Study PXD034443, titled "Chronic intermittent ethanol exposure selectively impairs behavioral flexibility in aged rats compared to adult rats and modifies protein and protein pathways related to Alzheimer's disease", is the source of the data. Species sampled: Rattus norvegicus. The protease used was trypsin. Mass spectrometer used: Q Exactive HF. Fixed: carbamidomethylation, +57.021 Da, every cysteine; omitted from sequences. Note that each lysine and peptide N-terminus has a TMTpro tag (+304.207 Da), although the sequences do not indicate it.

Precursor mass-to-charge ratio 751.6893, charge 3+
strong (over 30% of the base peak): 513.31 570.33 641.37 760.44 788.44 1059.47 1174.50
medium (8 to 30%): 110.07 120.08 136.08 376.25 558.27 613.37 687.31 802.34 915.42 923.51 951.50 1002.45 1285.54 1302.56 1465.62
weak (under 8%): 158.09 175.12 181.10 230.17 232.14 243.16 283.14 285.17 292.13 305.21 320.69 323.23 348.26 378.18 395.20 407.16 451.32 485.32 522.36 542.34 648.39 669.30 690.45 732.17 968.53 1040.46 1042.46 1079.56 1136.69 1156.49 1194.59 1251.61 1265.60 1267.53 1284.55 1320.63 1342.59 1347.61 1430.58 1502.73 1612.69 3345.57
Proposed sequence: AHGAFYQDGSLDEYYGR 99%
Mods: only the fixed ones
Mass error: +0.1 ppm
Intensity explained: 91%
Bonds covered: 16 of 16
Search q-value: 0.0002
Interpreted peaks: 110.07: immonium H, 120.08: immonium F, 136.08: immonium Y, 158.09: y1-NH3, 175.12: y1, 232.14: y2, 292.13: int YQ, 305.21: intact tag, 348.26: a1, 376.25: b1, 378.18: y3-NH3, 395.20: y3, 407.16: int YQD, 485.32: a2, 513.31: b2, 542.34: a3, 558.27: y4, 570.33: b3, 613.37: a4, 641.37: b4, 669.30: y5-H2O, 687.31: y5, 760.44: a5, 788.44: b5, 802.34: y6, 915.42: y7, 923.51: a6, 951.50: b6, 1002.45: y8, 1042.46: y9-NH3, 1059.47: y9, 1079.56: b7, 1156.49: y10-H2O, 1174.50: y10, 1194.59: b8, 1251.61: b9, 1284.55: y11-H2O, 1285.54: y11-NH3, 1302.56: y11, 1320.63: b10-H2O, 1465.62: y12, 1612.69: y13